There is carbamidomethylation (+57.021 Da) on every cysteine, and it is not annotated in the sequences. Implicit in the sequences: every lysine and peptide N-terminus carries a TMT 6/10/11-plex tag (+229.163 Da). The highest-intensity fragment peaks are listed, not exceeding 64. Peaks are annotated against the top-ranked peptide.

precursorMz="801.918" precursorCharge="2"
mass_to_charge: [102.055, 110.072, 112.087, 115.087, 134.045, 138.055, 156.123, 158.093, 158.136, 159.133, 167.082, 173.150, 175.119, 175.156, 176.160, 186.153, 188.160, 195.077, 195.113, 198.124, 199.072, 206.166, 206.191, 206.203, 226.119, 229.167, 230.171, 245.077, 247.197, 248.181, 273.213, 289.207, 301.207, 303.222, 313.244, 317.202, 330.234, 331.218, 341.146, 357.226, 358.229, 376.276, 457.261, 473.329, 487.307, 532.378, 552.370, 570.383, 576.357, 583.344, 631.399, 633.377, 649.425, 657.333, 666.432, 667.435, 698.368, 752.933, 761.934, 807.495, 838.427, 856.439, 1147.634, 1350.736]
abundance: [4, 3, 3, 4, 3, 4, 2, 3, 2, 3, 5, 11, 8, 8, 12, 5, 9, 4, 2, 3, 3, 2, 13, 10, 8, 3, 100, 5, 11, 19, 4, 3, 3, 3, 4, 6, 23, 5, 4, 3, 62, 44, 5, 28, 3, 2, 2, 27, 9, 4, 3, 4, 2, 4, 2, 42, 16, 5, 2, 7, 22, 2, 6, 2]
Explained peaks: 230.171 whole tag, 358.229 b1, 376.276 y1, 667.435 y4, 473.329 y2, 570.383 y3, 330.234 a1, 838.427 b6-H3PO4, 698.368 b4, 226.119 internal PQ, 807.495 y6-H3PO4, 1147.634 y9-H3PO4, 752.933 prec-H3PO4++, 341.146 internal PQD, 583.344 b3, 198.124 internal PQ-CO, 649.425 y4-H2O, 552.370 y3-H2O, 195.113 internal PP
Hits:
1. QPQDAS[+79.9663]PPPK - 99%
Modifications: phosphorylation on S6
Elemental formula: C62[13C]8H114N15[15N]2O23P
Share of listed intensity explained: 64%
Backbone bonds with an ion: 7 of 9
Measured neutral mass: 1601.821 Da

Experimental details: Biological source: Homo sapiens. Recorded for this sample: strain: MCF-7; material: cells; mixed conditions: estrogen; estrogen plus rapamycin. What were the spectra measured on? Q Exactive.